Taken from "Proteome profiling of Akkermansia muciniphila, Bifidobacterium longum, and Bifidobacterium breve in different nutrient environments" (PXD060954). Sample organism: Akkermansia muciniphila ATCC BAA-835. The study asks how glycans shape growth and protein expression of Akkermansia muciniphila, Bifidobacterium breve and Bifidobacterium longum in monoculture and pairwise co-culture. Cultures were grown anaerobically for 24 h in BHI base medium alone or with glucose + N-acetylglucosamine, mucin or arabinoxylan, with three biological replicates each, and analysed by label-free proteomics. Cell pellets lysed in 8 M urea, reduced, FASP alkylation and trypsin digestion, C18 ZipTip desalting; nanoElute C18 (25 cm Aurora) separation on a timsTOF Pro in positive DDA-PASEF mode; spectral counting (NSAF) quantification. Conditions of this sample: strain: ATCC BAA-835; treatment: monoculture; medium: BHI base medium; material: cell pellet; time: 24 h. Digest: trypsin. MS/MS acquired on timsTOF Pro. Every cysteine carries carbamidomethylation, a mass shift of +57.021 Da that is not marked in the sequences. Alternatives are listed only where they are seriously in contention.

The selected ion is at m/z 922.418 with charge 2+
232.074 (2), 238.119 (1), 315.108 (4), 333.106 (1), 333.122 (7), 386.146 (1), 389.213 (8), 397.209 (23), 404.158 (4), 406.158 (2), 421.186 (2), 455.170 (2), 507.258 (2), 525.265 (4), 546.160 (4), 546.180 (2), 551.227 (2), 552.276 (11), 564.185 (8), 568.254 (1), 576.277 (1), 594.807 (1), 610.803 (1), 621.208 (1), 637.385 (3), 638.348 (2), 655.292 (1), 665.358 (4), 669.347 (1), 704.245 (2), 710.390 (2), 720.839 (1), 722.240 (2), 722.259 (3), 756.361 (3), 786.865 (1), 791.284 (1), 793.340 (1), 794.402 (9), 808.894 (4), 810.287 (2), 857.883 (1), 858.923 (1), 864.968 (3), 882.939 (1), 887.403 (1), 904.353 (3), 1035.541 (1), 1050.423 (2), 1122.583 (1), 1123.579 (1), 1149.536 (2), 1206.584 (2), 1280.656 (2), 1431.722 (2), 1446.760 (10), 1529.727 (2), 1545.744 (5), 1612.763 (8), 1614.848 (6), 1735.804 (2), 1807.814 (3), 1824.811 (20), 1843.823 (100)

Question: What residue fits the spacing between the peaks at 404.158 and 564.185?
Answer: The match is cysteine (C) with carbamidomethylation: gap 160.027, residue mass 160.031.

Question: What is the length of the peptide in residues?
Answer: 16 residues long.

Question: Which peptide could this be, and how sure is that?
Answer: CATACGTSLQELYVDR
Reliability: secure, 99%

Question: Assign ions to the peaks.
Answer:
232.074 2 b2
238.119 1 n/a
315.108 4 b3-H2O
333.106 1 n/a
333.122 7 b3
386.146 1 b4-H2O
389.213 8 y3
397.209 23 n/a
404.158 4 b4
406.158 2 n/a
421.186 2 n/a
455.170 2 n/a
507.258 2 n/a
525.265 4 n/a
546.160 4 n/a
546.180 2 b5-H2O
551.227 2 n/a
552.276 11 y4
564.185 8 b5
568.254 1 n/a
576.277 1 n/a
594.807 1 n/a
610.803 1 n/a
621.208 1 b6
637.385 3 n/a
638.348 2 n/a
655.292 1 n/a
665.358 4 y5
669.347 1 n/a
704.245 2 b7-H2O
710.390 2 n/a
720.839 1 y12++
722.240 2 n/a
722.259 3 b7
756.361 3 y13++
786.865 1 n/a
791.284 1 b8-H2O
793.340 1 n/a
794.402 9 y6
808.894 4 n/a
810.287 2 n/a
857.883 1 n/a
858.923 1 n/a
864.968 3 n/a
882.939 1 n/a
887.403 1 n/a
904.353 3 b9-H2O
1035.541 1 y8
1050.423 2 b10
1122.583 1 y9
1123.579 1 y9 isotope
1149.536 2 n/a
1206.584 2 y10-NH3
1280.656 2 y11
1431.722 2 n/a
1446.760 10 n/a
1529.727 2 n/a
1545.744 5 n/a
1612.763 8 y14
1614.848 6 n/a
1735.804 2 n/a
1807.814 3 n/a
1824.811 20 n/a
1843.823 100 precursor

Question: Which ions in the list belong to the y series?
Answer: y3, y4, y5, y6, y8, y9, y11, y12, y13 and y14.

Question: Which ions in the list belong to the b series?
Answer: b2, b3, b4, b5, b6, b7 and b10.

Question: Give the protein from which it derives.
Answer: Enterotoxin (Amuc_0216, B2UMB0), residues 695 to 710.

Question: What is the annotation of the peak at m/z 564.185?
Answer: m/z 564.185 is due to b5, that is, the first 5 residues (CATAC), charge 1+.